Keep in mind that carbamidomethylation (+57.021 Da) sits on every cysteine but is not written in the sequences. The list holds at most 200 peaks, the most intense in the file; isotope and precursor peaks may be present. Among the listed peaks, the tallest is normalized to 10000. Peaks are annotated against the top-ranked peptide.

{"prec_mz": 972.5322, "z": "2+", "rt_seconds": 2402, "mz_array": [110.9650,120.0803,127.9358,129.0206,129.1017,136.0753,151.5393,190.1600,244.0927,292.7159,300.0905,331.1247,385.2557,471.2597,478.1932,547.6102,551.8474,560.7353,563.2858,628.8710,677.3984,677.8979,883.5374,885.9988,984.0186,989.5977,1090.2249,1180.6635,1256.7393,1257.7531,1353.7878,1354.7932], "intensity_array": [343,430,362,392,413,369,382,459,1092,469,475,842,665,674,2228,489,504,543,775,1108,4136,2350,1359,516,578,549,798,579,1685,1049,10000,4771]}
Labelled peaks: F immonium at 120.0803; Y immonium at 136.0753; int. QD at 244.0927; int. SQD at 331.1247; y3 at 385.2557; int. IPPY at 471.2597; b4 at 478.1932; y11++ at 628.8710; y12++ at 677.3984; y12++ 13C at 677.8979; y8 at 883.5374; y11 at 1256.7393; y11 13C at 1257.7531; y12 at 1353.7878; y12 13C at 1354.7932
Likeliest peptide: FSQDIPPYIIAGKEPIR
How sure: 90%
Chemical formula: C91H142N22O25
Precursor mass error: -0.9 ppm
Explained intensity: 79%
Bond coverage: 5 of 16
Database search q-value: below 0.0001

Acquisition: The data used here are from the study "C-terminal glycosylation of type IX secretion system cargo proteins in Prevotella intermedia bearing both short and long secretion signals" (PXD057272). organism=Prevotella intermedia ATCC 25611 = DSM 20706. Experimental condition: strain: ATCC 25611; medium: brain-heart infusion and tryptic soy broth with hemin, vitamin K and cysteine; time: 24 h growth. The digest was prepared with trypsin. The measurements were made on Orbitrap Fusion Lumos.